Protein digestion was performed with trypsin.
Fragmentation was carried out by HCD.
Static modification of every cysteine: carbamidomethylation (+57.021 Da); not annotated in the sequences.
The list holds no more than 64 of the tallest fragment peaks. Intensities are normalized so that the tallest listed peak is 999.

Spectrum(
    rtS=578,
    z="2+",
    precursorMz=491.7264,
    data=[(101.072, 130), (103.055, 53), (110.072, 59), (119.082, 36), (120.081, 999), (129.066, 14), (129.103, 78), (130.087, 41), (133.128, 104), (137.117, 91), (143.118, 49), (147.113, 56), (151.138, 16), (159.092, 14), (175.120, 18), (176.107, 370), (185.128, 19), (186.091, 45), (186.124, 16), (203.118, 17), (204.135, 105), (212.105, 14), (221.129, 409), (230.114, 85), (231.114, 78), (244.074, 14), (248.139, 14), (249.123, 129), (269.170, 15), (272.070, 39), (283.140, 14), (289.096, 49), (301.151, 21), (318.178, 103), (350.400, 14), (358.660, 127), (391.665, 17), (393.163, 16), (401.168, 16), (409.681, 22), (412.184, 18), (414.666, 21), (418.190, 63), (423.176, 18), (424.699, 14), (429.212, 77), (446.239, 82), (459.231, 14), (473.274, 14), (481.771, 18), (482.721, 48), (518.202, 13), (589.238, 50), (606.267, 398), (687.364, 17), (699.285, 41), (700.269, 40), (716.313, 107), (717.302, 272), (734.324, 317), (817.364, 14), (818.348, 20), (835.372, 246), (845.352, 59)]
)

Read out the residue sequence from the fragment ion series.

The 2+ precursor at m/z 491.7264 corresponds to a neutral mass of 981.438 Da.

Here is the y series, read from the C-terminus and starting from water plus a proton (19.018):
y1 147.113: +128.095 = K
y2 204.135: +57.022 = G
y3 318.178: +114.043 = N
y4 446.239: +128.061 = Q
y5 606.267: +160.028 = C(+57.02)
y6 734.324: +128.057 = Q
y7 835.372: +101.048 = T
Final y -> MH+: 147.07 = F

Peptide matched to the spectrum: FTQCQNGK, computed mass 981.434 Da.

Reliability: confident, 99%
Fragment ions: 120.081: immonium F, 221.129: a2, 606.267: y5, 734.324: y6, 717.302: y6-NH3, 835.372: y7, 101.072: immonium Q, 249.123: b2, 204.135: y2, 318.178: y3, 230.114: internal TQ, 446.239: y4, 129.103: y1-H2O, 231.114: b2-H2O, 429.212: y4-NH3, 418.190: y7^2, 147.113: y1, 589.238: y5-NH3, 289.096: internal QC, 482.721: precursor-H2O^2, 130.087: y1-NH3, 409.681: y7-NH3^2, 301.151: y3-NH3, 818.348: y7-NH3, 186.124: y2-H2O, 212.105: internal TQ-H2O, 817.364: y7-H2O, 518.202: internal TQCQ